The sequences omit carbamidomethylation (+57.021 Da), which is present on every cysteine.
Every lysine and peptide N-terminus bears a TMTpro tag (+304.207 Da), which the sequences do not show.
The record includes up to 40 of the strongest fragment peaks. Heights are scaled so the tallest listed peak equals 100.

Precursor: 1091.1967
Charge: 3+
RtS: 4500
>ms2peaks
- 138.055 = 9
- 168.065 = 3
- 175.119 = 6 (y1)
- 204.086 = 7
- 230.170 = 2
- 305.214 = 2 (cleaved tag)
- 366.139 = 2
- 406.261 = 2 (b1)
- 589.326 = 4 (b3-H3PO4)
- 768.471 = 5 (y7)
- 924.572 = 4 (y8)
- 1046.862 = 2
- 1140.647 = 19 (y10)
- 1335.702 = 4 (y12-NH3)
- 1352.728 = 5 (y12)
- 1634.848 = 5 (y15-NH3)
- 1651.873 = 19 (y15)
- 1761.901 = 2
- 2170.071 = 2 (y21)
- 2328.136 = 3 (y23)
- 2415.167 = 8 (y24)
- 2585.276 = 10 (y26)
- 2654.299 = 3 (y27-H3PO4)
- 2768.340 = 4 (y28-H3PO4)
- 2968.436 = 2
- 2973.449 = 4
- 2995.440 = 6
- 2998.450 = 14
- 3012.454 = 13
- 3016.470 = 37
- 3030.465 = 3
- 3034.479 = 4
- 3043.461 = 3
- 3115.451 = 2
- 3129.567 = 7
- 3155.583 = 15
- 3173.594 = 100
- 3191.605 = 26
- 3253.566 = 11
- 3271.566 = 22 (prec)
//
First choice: TNS[+79.9663]GISSASGGSTEPTTPDSERPAQALLR - 75%; alternatively TNSGIS[+79.9663]SASGGSTEPTTPDSERPAQALLR - 10%
These differ only in where the modification sits.

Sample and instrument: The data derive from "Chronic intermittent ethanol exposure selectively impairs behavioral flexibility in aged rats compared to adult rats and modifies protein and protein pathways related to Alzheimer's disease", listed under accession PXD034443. The sample was taken from Rattus norvegicus. Sample conditions: material: hippocampus; time: aged (70 weeks old at start); extract: phosphopeptide enrichment; tmt mix: ethanol gavage and water gavage rats; fraction: 5. Digestion: trypsin. For these measurements the instrument was Q Exactive HF.